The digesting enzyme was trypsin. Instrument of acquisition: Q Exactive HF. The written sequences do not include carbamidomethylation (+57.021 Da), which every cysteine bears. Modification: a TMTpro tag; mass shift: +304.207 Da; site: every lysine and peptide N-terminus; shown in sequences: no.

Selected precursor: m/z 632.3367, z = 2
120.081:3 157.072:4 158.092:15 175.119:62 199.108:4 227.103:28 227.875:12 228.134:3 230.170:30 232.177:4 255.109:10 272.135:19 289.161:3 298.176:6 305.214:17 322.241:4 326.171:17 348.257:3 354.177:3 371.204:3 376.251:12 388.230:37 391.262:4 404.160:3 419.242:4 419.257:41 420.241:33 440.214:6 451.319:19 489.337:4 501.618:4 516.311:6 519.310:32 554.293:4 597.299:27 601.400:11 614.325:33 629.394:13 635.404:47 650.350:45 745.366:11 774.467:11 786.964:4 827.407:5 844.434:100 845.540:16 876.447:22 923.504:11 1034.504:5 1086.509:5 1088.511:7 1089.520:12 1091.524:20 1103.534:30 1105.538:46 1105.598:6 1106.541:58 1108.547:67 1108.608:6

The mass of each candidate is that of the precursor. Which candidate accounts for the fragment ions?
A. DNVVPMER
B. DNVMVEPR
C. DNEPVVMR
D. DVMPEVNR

D, which is DVMPEVNR. b and y ions matched in the spectrum: 3 for A, 3 for B, 3 for C and 10 for D.

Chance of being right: 0.99
Peak annotations:
m/z 844.434: y7
m/z 175.119: y1
m/z 650.350: b3
m/z 388.230: y3
m/z 420.241: b1
m/z 614.325: y5
m/z 519.310: b2
m/z 227.103: PE internal
m/z 597.299: y5-NH3
m/z 876.447: b5
m/z 272.135: y2-NH3
m/z 305.214: tag ion
m/z 326.171: PEV internal
m/z 158.092: y1-NH3
m/z 745.366: y6
m/z 440.214: PEVN internal
m/z 827.407: y7-NH3
m/z 199.108: PE-CO internal
m/z 371.204: y3-NH3
m/z 289.161: y2